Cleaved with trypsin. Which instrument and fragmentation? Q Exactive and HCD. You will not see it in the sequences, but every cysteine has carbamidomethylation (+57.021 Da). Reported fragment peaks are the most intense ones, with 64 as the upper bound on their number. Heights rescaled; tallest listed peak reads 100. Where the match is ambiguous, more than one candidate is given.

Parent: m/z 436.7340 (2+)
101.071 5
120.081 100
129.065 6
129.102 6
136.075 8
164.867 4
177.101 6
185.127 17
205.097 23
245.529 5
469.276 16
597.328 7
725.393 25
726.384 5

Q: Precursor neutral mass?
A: The value is 871.453 Da, the product of (m/z − 1.00728) and 2.

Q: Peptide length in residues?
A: A total of 8 residues.

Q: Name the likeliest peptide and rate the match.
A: FGAQNVAR(+10.01) - confident

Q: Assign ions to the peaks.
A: 185.127 -> y1, 469.276 -> y4, 597.328 -> y5, 725.393 -> y7, 205.097 -> b2, 177.101 -> a2, 129.065 -> GA internal, 101.071 -> imm Q, 120.081 -> imm F